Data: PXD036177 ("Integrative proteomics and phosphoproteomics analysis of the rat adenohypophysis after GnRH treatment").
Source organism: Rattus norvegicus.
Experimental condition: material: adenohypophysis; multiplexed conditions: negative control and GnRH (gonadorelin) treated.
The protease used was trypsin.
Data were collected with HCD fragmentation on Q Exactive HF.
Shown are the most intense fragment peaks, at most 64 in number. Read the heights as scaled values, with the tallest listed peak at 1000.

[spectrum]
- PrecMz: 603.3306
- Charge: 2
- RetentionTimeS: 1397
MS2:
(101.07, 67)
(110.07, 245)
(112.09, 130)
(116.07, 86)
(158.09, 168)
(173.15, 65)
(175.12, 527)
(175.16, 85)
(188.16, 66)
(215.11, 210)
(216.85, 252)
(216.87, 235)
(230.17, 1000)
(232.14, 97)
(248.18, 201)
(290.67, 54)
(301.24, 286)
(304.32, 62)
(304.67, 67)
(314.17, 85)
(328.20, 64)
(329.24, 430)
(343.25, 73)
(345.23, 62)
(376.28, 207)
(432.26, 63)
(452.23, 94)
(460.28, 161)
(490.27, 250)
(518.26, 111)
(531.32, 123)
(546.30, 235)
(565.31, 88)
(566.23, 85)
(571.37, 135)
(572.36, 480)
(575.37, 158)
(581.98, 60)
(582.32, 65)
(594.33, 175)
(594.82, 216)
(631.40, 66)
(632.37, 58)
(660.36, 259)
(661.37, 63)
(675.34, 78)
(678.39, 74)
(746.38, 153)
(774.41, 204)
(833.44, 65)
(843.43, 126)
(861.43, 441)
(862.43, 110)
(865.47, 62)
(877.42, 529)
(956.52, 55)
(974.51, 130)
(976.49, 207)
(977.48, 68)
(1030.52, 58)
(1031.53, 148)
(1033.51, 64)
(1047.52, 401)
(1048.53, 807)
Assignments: 112.09 (immonium R-NH3), 158.09 (y_1-NH3), 175.12 (y_1), 215.11 (y_2-NH3), 230.17 (tag ion), 232.14 (y_2), 301.24 (a_1), 328.20 (y_3-NH3), 329.24 (b_1), 345.23 (y_3), 432.26 (y_4), 460.28 (b_2), 531.32 (b_3), 546.30 (y_5), 594.33 (precursor-H2O^2), 594.82 (precursor-NH3^2), 632.37 (a_4), 660.36 (b_4), 675.34 (y_6), 746.38 (y_7), 774.41 (b_5), 833.44 (a_6), 843.43 (b_6-H2O), 861.43 (b_6), 877.42 (y_8), 956.52 (b_7-H2O), 974.51 (b_7), 1031.53 (b_8)
Proposed sequence: [TMT6plex]-VMAENSIGR, probability 99%
PTMs: a TMT 6/10/11-plex tag on the N-terminus
Elemental formula: C47[13C]4H89N14[15N]O16S
Mass error: +2.4 ppm
Explained intensity: 54%
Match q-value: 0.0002
Measured neutral mass: 1204.647 Da
Stretches of unproven order: none